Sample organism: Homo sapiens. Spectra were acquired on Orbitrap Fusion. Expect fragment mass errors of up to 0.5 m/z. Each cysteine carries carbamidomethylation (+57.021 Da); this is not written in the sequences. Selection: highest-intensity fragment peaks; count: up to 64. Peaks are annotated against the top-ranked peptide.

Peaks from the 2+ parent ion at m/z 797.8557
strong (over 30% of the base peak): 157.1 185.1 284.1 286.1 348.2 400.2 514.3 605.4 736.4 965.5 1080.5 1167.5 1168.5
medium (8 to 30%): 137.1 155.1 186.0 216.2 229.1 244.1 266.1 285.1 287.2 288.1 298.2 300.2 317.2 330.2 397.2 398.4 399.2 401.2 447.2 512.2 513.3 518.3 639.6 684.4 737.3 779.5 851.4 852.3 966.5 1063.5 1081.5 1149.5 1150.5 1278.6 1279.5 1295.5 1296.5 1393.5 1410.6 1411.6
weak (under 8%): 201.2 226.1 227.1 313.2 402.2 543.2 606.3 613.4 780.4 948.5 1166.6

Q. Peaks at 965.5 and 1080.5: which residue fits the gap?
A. Gap: 115.0 | Match: aspartate (D) | Residue mass: 115.0

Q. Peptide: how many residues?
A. Number of residues: 14.

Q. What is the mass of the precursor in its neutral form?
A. From (m/z − 1.00728) × 2 we get 1593.697 Da.

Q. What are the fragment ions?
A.
  348.2 y_2 +YR(+10.01)
  447.2 y_3 +V
  518.3 y_4 +A
  605.4 y_5 +S
  736.4 y_6 +M
  851.4 y_7 +D
  965.5 y_8 +N
  1080.5 y_9 +D
  1167.5 y_10 +S
  1295.5 y_11 +Q
  300.2 b_3 +ALD
  330.2 y_2-H2O
  948.5 y_8-NH3
  1063.5 y_9-NH3
  1149.5 y_10-H2O
  1278.6 y_11-NH3
  613.4 b_6-NH3
  157.1 a_2
  400.2 a_4
  185.1 y_1 or b_2
  1393.5 b_13-NH3 or y_12-NH3
  1410.6 y_12 or b_13
  606.3 y_5 isotope
  737.3 y_6 isotope
  852.3 y_7 isotope
  966.5 y_8 isotope
  1081.5 y_9 isotope
  1168.5 y_10 isotope
  1279.5 y_11-NH3 isotope
  1296.5 y_11 isotope

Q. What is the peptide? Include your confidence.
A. ALDQSDNDMSAVYR(+10.01)
Estimated confidence: 99%
Lower-ranked matches: -